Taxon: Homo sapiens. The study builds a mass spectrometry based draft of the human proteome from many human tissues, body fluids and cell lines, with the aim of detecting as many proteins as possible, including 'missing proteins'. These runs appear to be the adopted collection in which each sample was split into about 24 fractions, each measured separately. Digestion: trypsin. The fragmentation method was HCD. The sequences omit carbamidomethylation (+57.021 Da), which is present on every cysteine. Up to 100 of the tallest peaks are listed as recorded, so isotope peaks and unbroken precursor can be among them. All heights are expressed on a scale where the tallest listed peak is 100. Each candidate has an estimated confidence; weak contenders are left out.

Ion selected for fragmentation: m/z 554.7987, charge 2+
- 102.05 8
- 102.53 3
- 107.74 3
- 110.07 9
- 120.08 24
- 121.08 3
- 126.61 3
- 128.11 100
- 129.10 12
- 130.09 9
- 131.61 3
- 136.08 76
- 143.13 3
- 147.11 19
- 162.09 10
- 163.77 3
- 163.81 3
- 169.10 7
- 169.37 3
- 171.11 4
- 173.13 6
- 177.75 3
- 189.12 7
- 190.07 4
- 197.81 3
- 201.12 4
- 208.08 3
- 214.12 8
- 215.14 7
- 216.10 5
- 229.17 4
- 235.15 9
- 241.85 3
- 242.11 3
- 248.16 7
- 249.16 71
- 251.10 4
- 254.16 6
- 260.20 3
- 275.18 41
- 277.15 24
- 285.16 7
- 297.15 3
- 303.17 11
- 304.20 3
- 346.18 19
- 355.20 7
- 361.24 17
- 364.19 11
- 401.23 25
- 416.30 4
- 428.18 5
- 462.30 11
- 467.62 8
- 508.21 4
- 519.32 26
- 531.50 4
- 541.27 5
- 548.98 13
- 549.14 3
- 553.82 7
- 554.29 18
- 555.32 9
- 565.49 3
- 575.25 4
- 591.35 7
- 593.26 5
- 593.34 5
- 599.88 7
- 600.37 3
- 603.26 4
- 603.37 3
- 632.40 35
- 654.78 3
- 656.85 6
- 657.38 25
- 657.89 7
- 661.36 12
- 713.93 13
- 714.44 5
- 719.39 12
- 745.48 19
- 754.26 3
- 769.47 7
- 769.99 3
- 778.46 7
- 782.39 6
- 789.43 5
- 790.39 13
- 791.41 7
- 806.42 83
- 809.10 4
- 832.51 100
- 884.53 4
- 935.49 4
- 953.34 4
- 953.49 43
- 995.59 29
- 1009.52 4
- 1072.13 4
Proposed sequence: [Acetyl]-IFSQETLTK
Confidence: 99%
PTMs: acetylation on the N-terminus
Chemical formula: C50H81N11O17
Share of listed intensity explained: 33%
Bond coverage: 7 of 8
Stretches of unproven order: Q4-E5
Fragment assignments:
147.11 y1
248.16 y2
361.24 y3
462.30 y4
719.39 y6
806.42 y7
953.49 y8
303.17 b2
129.10 y1-H2O
130.09 y1-NH3
935.49 y8-H2O
285.16 b2-H2O
128.11 a1
275.18 a2
102.05 imm(E)
120.08 imm(F)
121.08 imm(F)+i